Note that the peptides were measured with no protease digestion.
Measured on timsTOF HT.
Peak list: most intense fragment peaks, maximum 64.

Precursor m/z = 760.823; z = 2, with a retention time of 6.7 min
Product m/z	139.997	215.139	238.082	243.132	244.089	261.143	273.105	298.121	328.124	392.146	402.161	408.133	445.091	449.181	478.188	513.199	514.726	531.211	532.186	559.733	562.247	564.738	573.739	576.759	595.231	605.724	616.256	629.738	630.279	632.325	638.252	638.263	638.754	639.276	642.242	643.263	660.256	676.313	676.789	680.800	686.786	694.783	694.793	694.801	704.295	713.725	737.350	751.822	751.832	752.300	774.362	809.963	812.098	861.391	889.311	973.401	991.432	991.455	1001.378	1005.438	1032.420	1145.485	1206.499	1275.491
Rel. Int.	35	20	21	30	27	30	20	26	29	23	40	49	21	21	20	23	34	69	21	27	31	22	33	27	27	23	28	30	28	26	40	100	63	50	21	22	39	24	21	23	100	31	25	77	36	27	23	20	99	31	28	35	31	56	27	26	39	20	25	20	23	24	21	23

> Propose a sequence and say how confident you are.
1. NEASEEDNKEELN (confidence 99%)

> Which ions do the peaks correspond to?
b5 531.21
y7 861.39
y11++ 639.28
b11++ 638.25
b4 402.16
b6 660.26
b10++ 573.74
prec-NH3++ 752.30
b11-NH3++ 629.74
y11-H2O++ 630.28
b2 244.09
b8 889.31
y5 632.33
y8-NH3 973.40
b12++ 694.79
b11 1275.49
b5-H2O 513.20
b6-H2O 642.24
y10 1206.50
prec-H2O++ 751.82

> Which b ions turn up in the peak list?
b2, b4, b5, b6, b8, b10, b11 and b12.

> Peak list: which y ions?
y5, y7, y10 and y11.

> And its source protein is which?
Mucin-like protein 2 (Mucl2, P02815), residues 75 to 87.